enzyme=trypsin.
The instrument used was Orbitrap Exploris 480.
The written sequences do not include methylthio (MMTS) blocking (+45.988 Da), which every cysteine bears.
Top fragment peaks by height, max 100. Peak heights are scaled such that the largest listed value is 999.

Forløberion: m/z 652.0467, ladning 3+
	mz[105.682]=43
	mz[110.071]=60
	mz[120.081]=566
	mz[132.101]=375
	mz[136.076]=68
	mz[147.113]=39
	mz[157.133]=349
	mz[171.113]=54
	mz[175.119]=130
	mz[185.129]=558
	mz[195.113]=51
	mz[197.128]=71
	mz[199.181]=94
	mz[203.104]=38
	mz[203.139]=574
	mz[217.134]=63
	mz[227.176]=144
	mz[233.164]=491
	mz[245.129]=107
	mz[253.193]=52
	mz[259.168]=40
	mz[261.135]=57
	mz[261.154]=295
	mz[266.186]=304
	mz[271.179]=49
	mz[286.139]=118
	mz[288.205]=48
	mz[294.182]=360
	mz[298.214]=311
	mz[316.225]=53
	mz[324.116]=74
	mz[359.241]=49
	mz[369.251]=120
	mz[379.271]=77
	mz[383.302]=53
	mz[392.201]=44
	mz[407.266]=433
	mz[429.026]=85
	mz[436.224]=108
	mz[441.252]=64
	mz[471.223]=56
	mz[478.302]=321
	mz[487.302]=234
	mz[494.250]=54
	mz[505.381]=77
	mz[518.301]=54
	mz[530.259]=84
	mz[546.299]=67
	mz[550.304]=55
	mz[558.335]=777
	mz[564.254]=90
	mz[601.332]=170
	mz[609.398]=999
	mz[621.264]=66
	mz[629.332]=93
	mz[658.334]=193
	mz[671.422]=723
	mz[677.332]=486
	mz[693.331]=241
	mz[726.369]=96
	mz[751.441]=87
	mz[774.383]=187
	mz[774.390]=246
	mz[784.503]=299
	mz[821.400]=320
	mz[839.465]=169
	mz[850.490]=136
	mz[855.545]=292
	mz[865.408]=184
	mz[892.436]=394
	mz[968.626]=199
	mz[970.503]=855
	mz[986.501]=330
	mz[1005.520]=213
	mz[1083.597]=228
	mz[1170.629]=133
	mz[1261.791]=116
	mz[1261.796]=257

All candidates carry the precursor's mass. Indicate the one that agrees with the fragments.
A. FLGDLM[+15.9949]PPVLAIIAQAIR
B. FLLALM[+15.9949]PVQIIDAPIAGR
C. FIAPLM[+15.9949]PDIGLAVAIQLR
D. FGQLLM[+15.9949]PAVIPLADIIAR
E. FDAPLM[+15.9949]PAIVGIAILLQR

A, which is FLGDLM[+15.9949]PPVLAIIAQAIR.

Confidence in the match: 0.99
Assigned peaks: immonium F at 120.08; y1 at 175.12; a2 at 233.16; y2-NH3 at 271.18; internal LGD at 286.14; y2 at 288.21; internal PPV at 294.18; internal LAI at 298.21; y3 at 359.24; internal AIIA at 369.25; internal PPVL at 407.27; internal PPVLA at 478.30; y4 at 487.30; a5 at 518.30; b5 at 546.30; y5 at 558.34; b6-CH4SO at 629.33; y6 at 671.42; b6 at 693.33; y7 at 784.50; y8 at 855.55; y9 at 968.63; b9 at 986.50; b11 at 1170.63; y12 at 1261.80